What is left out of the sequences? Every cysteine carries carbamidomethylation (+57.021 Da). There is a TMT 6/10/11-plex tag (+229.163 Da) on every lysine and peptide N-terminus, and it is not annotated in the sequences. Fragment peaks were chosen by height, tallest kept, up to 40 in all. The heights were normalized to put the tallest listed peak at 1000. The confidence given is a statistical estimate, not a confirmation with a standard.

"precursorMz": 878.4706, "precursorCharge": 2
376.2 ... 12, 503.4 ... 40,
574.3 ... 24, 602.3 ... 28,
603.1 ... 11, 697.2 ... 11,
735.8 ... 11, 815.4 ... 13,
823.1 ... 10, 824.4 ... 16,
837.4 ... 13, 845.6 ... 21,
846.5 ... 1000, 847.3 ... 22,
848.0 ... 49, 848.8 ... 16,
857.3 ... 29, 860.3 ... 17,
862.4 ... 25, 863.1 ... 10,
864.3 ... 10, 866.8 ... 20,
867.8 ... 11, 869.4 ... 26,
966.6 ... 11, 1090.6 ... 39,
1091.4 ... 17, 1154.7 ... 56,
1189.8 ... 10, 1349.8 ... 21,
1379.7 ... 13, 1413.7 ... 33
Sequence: ICVPYTGM[Oxidation]ILSTR 90%
PTMs: oxidation on M8
Monoisotopic mass: 1754.9262 Da
Precursor mass error: +0.3 ppm
Share of listed intensity explained: 15%
Measured neutral mass: 1754.927 Da
Residues the ladder does not order: P4-Y5, T6-R13
Labelled peaks: 1154.7 [y10], 1413.7 [y12], 503.4 [b2], 602.3 [b3], 862.4 [b5], 845.6 [b5-NH3], 574.3 [a3], 869.4 [precursor-H2O++]

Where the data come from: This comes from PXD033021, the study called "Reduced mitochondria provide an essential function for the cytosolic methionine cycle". Sample organism: Paratrimastix pyriformis. Sample conditions: material: cells; tmt channels: differential centrifugation subcellular fractions (LOPIT). Enzyme: trypsin. The spectra come from Orbitrap Fusion, and fragmentation was by CID. Expect fragment mass errors of up to 0.5 m/z.